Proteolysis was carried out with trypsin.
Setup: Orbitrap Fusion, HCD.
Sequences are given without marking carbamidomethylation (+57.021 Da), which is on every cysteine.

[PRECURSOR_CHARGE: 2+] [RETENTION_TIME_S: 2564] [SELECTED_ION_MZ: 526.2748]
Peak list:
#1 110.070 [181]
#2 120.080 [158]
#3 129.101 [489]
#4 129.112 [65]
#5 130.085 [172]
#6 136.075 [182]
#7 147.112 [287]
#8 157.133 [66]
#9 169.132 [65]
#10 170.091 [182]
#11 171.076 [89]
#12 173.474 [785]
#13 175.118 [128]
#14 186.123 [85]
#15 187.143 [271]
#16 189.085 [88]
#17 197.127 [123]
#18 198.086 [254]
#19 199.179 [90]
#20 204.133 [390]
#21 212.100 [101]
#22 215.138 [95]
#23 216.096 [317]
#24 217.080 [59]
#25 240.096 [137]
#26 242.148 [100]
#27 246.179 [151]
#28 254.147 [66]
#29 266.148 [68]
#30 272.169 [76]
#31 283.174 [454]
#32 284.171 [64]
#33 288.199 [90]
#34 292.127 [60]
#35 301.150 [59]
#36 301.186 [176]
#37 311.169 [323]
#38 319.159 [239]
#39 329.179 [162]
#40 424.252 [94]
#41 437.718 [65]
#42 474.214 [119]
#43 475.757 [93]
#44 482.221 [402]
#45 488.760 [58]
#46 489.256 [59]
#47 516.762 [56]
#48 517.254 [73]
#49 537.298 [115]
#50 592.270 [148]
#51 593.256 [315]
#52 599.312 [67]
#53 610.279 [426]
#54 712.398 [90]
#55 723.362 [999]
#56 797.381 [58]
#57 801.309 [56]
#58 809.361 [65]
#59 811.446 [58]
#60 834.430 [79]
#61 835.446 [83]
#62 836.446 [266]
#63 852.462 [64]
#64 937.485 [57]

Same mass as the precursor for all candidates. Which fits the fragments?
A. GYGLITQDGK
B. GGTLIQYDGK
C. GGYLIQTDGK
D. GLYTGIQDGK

B, peptide GGTLIQYDGK. Ion matches (b and y): 3 for A, 10 for B, 4 for C and 3 for D.

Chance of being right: 0.99
Fragment assignments: [(129.101, "y1-H2O"), (130.085, "y1-NH3"), (136.075, "immonium Y"), (147.112, "y1"), (186.123, "y2-H2O"), (187.143, "int TL-CO"), (197.127, "int TL-H2O"), (198.086, "b3-H2O"), (204.133, "y2"), (215.138, "int TL"), (216.096, "b3"), (242.148, "int IQ"), (292.127, "int QY"), (301.150, "y3-H2O"), (301.186, "a4"), (311.169, "b4-H2O"), (319.159, "y3"), (329.179, "b4"), (424.252, "b5-H2O"), (482.221, "y4"), (488.760, "y9-H2O++"), (592.270, "y5-H2O"), (593.256, "y5-NH3"), (610.279, "y5"), (723.362, "y6"), (836.446, "y7"), (937.485, "y8")]